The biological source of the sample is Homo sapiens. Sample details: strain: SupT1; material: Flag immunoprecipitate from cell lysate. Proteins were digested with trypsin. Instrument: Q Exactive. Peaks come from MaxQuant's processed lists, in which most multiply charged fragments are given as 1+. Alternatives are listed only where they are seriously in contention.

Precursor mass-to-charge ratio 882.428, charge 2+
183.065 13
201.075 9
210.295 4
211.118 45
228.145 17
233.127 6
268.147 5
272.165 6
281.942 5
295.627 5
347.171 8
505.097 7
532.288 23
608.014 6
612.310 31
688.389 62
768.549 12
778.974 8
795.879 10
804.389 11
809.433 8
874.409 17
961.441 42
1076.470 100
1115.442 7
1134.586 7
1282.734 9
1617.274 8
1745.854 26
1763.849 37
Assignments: b(10) = 1076.47; y(5) = 688.39; b(2)-NH3 = 211.12; b(9) = 961.44; parent = 1763.85; b(6) = 612.31; b(2) = 228.15
Leading candidate: ARPATDSFDDYPPRR
Estimated confidence: probable, 90%
PTMs: none
Cleavages seen: 4 of 14
From protein: Eukaryotic translation initiation factor 4B (EIF4B, P23588)
Precursor neutral mass: 1762.841 Da